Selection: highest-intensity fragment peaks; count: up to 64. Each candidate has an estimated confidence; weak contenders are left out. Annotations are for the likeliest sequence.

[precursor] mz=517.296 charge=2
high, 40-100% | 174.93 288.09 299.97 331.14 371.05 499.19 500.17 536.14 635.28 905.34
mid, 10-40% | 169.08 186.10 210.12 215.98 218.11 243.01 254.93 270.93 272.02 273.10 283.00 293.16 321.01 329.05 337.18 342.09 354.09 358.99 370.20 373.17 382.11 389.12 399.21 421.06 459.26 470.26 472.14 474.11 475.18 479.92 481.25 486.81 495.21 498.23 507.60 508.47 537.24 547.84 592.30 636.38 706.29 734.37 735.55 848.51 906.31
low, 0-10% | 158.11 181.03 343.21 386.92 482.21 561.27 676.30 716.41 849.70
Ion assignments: 158.11 a2 or y1-NH3, 169.08 b2-NH3, 174.93 y1, 186.10 b2, 272.02 y2 or a3, 283.00 b3-NH3, 299.97 b3, 331.14 b6++, 373.17 y3, 382.11 b4-NH3, 399.21 b4, 481.25 b5-NH3, 482.21 b5-NH3 iso1, 498.23 b5, 508.47 prec-H2O++, 536.14 y4, 537.24 y4 iso1, 635.28 y5, 636.38 y5 iso1, 734.37 y6, 848.51 y7, 849.70 y7 iso1, 905.34 y8, 906.31 y8 iso1
Best hit: KGNVVYTPR (prob. 0.99)
Intensity explained: 49% | Bonds covered: 7 of 8 | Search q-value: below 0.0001 | Source protein: Aminodeoxychorismate lyase (pabC, P28305) | Protein positions: 183-191 | Taxon: Escherichia coli | Neutral mass: 1032.577 Da | Order not shown by the fragments: T7-P8

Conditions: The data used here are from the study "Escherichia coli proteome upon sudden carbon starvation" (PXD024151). The analysed material came from Escherichia coli. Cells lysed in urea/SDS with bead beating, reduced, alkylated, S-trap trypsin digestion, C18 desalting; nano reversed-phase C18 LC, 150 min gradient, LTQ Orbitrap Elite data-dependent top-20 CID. Recorded for this sample: material: cells. The enzyme used for digestion was trypsin. MS instrument: LTQ Orbitrap Elite | fragmentation: CID. Expect fragment mass errors of up to 0.5 m/z.